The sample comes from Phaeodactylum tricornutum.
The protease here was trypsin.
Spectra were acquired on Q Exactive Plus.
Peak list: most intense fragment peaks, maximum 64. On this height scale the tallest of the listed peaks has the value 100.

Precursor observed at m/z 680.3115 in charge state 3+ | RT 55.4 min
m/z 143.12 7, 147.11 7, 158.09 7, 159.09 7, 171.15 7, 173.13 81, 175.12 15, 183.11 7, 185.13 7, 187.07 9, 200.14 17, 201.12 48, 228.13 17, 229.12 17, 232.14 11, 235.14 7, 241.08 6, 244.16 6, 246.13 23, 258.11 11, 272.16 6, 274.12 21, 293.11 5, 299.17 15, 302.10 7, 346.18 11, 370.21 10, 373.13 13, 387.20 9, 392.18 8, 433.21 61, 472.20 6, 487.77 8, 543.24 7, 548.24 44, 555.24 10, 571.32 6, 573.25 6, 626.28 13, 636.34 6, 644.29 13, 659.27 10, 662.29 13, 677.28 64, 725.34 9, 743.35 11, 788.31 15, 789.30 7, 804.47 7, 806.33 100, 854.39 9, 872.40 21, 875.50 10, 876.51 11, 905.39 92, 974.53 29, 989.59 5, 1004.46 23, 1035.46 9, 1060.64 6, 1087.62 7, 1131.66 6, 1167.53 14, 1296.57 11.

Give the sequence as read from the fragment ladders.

The precursor ion (m/z 680.3115, charge 3+) has a neutral mass of 2037.913 Da.

y ladder, read from the C-terminal end, beginning with water plus a proton (19.018):
y1 175.12: +156.10 = R
y2 232.14: +57.02 = G
y3 346.18: +114.04 = N
y4 433.21: +87.03 = S
y5 548.24: +115.03 = D
y6 677.28: +129.04 = E
y7 806.33: +129.05 = E
y8 905.39: +99.06 = V
y9 1004.46: +99.07 = V
y10 1167.53: +163.07 = Y
y11 1296.57: +129.04 = E
From: last y ion; to: whole peptide (MH+); difference: 742.35 = an unresolved gap

Stepping through the b ions from the N-terminus, beginning from a proton (1.007):
b2 201.12: +200.11 = possibly L/I + S, or T + V (order not shown)
b ion 573.25: +372.13 = an unresolved gap
b ion 644.29: +71.04 = A
b ion 743.35: +99.06 = V
b ion 872.40: +129.05 = E
b ion 1035.46: +163.06 = Y

So far the sequence reads <200.11><372.13>AVEYVVEEDSNGR, with masses in place of the unread parts.

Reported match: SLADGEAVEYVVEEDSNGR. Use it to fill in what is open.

SL weighs 200.116, for the gap of 200.11.
ADGE weighs 372.128, for the gap of 372.13.
Its calculated mass is 2037.913 Da, and the precursor gives 2037.913.

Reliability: 0.99
Fragment ions:
m/z 175.12: y1 +R
m/z 232.14: y2 +G
m/z 346.18: y3 +N
m/z 433.21: y4 +S
m/z 548.24: y5 +D
m/z 677.28: y6 +E
m/z 806.33: y7 +E
m/z 905.39: y8 +V
m/z 1004.46: y9 +V
m/z 1167.53: y10 +Y
m/z 1296.57: y11 +E
m/z 201.12: b2 +SL
m/z 573.25: b6
m/z 644.29: b7 +A
m/z 743.35: b8 +V
m/z 872.40: b9 +E
m/z 1035.46: b10 +Y
m/z 158.09: y1-17
m/z 659.27: y6-18
m/z 788.31: y7-18
m/z 789.30: y7-17
m/z 183.11: b2-18
m/z 555.24: b6-18
m/z 626.28: b7-18
m/z 725.34: b8-18
m/z 854.39: b9-18
m/z 173.13: a2
m/z 244.16: a3
m/z 185.13: LA internal
m/z 187.07: AD internal
m/z 229.12: VE internal
m/z 258.11: GEA internal
m/z 293.11: EY internal
m/z 302.10: DGE internal
m/z 373.13: ADGE internal
m/z 392.18: VEY internal